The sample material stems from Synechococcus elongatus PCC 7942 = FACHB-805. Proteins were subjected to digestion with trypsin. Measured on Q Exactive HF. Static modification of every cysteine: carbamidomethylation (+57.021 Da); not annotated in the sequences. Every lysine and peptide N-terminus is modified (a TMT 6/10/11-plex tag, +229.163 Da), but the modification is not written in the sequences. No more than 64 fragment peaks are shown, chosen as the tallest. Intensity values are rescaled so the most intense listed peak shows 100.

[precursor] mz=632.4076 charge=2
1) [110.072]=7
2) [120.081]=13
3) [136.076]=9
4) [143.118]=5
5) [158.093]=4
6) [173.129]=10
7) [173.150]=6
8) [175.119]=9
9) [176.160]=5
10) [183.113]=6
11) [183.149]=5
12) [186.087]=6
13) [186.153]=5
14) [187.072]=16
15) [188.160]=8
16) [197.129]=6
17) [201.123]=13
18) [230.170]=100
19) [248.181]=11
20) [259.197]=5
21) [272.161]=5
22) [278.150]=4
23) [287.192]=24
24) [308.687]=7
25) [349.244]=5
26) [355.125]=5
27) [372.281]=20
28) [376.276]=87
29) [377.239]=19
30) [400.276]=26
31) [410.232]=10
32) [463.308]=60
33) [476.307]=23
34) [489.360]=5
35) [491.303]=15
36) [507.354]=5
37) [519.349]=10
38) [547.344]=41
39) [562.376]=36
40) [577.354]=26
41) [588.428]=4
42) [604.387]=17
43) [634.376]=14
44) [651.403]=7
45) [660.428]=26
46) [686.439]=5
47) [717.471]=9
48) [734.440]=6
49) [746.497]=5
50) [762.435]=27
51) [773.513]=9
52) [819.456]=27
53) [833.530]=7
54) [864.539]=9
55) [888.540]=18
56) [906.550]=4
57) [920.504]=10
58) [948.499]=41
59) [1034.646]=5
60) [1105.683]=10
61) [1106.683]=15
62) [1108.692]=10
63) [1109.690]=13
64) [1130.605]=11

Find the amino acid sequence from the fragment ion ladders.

Taking the precursor at m/z 632.4076 with its charge of 2+, we get a neutral mass of 1262.801 Da.

y ions, from the C-terminus, starting at water plus a proton (19.018):
y1 376.276: +357.258 = K(+229.16)
y2 491.303: +115.027 = D
y3 604.387: +113.084 = L/I
y4 717.471: +113.084 = L/I
y5 864.539: +147.068 = F
Beyond the last y ion, up to the whole peptide (MH+): 399.27 = a gap that may be A + V, or G + L/I, after taking off the terminal +229.16 (this step gives no order)

b ions, from the N-terminus, starting at a proton (1.007):
b1 287.192: +286.185 = G with the terminal +229.16
b2 400.276: +113.084 = L/I
b3 547.344: +147.068 = F
b4 660.428: +113.084 = L/I
b5 773.513: +113.085 = L/I
b6 888.540: +115.027 = D
Between the last b ion and the whole peptide (MH+ - H2O): 357.26 = K(+229.16)

The peptide that matches is GLFIIDK, with a calculated mass of 1262.800 Da. These steps cannot tell L from I.

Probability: 0.99
Annotation: cleaved tag (230.170) | y1 (376.276) | b3 (547.344) | b4 (660.428) | b2 (400.276) | b1 (287.192) | a2 (372.281) | b6 (888.540) | y3 (604.387) | y2 (491.303) | imm F (120.081) | a3 (519.349) | y5 (864.539) | y4 (717.471) | b5 (773.513) | a1 (259.197)
Probable second peptide in the scan: FVTGQGEISLAVSK (3+, m/z 632.04): y2 (463.308) | b2 (476.307) | y3 (562.376) | b3 (577.354) | b4 (634.376) | y5 (746.497) | b5 (762.435) | b6 (819.456) | y6 (833.530) | b7 (948.499)